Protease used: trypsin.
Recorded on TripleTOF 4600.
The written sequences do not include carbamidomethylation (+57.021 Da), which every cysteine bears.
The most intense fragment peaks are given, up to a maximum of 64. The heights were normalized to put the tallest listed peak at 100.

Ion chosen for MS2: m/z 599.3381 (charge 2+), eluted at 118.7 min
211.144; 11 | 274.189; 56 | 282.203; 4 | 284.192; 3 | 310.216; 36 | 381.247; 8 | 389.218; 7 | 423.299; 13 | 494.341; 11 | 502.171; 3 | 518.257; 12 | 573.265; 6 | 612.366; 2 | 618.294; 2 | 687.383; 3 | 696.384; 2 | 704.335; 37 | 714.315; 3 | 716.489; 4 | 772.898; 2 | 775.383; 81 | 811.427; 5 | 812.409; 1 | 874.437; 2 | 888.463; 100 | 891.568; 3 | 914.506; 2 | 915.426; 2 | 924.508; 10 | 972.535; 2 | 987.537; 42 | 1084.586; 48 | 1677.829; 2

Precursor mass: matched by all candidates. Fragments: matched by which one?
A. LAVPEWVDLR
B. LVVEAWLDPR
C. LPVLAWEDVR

Candidate C: LPVLAWEDVR. The b and y ions that match come to 4 for A, 1 for B and 12 for C.

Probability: 99%
Fragment annotation: 274.19 y2 +VR | 389.22 y3 +D | 518.26 y4 +E | 704.34 y5 +W | 775.38 y6 +A | 888.46 y7 +L | 987.54 y8 +V | 1084.59 y9 +P | 211.14 b2 +LP | 310.22 b3 +V | 423.30 b4 +L | 494.34 b5 +A